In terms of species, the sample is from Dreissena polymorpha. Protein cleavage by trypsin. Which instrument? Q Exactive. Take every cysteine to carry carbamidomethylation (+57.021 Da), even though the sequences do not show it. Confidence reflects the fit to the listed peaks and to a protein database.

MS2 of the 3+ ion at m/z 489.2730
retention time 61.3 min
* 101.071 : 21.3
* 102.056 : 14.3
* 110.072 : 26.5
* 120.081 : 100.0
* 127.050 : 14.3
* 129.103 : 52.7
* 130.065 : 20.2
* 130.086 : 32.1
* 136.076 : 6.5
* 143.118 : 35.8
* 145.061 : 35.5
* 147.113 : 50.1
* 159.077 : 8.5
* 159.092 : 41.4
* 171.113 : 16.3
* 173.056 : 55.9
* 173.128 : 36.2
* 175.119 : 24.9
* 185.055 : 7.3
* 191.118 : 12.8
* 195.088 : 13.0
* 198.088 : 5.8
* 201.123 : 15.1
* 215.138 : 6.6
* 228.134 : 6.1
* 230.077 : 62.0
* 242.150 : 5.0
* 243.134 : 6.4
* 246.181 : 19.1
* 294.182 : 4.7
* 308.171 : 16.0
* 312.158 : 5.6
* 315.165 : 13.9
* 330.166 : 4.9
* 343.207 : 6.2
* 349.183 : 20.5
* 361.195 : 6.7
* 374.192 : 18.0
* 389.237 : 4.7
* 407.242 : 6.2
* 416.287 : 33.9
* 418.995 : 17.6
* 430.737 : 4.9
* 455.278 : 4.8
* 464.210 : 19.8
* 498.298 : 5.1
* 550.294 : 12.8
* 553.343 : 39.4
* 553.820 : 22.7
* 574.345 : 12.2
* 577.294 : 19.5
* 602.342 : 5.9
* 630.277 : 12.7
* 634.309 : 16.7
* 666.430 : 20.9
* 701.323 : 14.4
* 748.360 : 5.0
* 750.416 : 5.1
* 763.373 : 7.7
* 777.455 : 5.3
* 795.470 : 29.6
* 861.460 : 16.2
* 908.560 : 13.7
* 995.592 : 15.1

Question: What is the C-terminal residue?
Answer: Lysine, symbol K.

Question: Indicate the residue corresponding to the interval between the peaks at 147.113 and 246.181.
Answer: The distance between the peaks is 99.068, which fits the residue mass of valine (V), 99.068.

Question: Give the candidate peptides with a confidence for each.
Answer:
1) DGGLQSLELHGIVK | secure

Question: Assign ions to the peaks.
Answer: 147.113 [y1], 246.181 [y2], 416.287 [y4], 553.343 [y5], 666.430 [y6], 795.470 [y7], 908.560 [y8], 995.592 [y9], 498.298 [y9 2+], 173.056 [b2], 230.077 [b3], 129.103 [y1-H2O], 130.086 [y1-NH3], 777.455 [y7-H2O], 389.237 [y7-H2O 2+], 145.061 [a2], 228.134 [internal-GGL], 308.171 [internal-LHG], 312.158 [internal-SLE-H2O], 330.166 [internal-SLE], 407.242 [internal-HGIV], 101.071 [imm Q], 102.056 [imm E], 110.072 [imm H]

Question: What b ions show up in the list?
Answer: b2 and b3.

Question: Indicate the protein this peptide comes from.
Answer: Coatomer subunit delta (DPMN_076445, A0A9D3YJ31), residues 272 to 285.

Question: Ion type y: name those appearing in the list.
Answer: y1, y2, y4, y5, y6, y7, y8 and y9.